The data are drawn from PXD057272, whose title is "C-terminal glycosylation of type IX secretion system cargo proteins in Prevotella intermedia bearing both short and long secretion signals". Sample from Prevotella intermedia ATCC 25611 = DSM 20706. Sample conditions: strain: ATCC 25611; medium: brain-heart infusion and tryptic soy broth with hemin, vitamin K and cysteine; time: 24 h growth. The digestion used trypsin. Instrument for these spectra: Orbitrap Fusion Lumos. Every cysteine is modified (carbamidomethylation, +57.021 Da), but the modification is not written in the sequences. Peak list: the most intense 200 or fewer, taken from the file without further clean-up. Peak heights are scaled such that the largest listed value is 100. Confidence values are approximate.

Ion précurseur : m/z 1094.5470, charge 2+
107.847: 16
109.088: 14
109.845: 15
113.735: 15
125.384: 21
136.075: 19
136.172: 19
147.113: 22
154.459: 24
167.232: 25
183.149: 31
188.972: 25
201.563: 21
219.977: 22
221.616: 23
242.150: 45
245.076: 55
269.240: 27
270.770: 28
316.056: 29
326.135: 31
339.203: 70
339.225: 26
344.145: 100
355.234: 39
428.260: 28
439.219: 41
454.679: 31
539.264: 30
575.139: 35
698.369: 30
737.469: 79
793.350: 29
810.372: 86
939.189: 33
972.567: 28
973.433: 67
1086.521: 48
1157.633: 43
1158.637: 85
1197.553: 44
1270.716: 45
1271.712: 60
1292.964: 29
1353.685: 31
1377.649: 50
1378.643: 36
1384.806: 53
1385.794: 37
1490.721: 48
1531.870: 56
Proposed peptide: EDVLQILYQLYGSQNNYK (90%)
Modified residues: none | Formula: C99H150N24O32 | Calculated monoisotopic mass: 2187.0848 Da | Precursor error: -2.4 ppm | Matched intensity: 38% | Bonds covered: 8 of 17 | Residues the ladder does not order: E1-D2, L4-I6, Y8-Q9, G12-Y17
Fragment annotation:
- 344.145: b3
- 810.372: y7
- 973.433: y8
- 245.076: b2
- 1377.649: y11
- 1490.721: y12
- 1086.521: y9
- 1197.553: y10-NH3
- 439.219: b4-H2O
- 355.234: int LQI
- 1378.643: y11 isotope
- 326.135: b3-H2O
- 698.369: b6
- 793.350: y7-NH3
- 147.113: y1
- 136.075: Y immonium